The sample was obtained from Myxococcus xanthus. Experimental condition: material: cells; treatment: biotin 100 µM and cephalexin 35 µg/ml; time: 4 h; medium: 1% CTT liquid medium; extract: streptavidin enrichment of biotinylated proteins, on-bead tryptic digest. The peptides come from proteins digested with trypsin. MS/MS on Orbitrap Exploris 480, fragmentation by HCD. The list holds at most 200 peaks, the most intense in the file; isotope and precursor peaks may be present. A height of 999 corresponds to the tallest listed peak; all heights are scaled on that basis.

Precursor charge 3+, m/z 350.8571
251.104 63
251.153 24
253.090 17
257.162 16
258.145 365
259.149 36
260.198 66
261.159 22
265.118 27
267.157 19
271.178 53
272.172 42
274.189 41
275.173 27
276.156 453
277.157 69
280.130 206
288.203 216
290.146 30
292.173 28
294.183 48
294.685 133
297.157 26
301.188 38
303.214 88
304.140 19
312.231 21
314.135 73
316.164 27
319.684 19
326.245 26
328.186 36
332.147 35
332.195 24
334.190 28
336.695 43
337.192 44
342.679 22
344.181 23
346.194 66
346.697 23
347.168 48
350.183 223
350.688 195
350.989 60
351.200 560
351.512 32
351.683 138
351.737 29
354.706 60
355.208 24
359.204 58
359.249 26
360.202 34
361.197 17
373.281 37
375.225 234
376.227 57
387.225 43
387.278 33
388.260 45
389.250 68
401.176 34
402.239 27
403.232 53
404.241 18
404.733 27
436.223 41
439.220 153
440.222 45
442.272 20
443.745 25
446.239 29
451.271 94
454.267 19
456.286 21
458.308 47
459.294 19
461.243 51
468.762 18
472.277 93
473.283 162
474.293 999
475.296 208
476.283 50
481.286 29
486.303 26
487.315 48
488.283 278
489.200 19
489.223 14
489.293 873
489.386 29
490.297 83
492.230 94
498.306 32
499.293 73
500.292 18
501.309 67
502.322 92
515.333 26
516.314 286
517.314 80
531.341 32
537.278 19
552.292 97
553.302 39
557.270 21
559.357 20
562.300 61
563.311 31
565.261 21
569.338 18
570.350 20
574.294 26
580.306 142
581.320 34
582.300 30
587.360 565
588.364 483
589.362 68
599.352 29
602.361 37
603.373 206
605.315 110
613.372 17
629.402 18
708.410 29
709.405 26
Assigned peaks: {"288.203": "y2 +LR", "451.271": "y3 +Y", "580.306": "y4 +E", "708.410": "y5 +K", "354.706": "y5(2+)", "404.241": "y6(2+) +V", "271.178": "y2-NH3", "562.300": "y4-H2O", "346.194": "y5-NH3(2+)", "582.300": "b5-H2O", "346.697": "y5-NH3(2+) M+1", "355.208": "y5(2+) M+1"}
Suggested sequence: ENVKEYLR
Assignment confidence: 90%
Runners-up: nothing close
Mods: none | Calculated mass: 1049.5506 Da | Protein's organism: Myxococcus xanthus | Observed mass: 1049.549 Da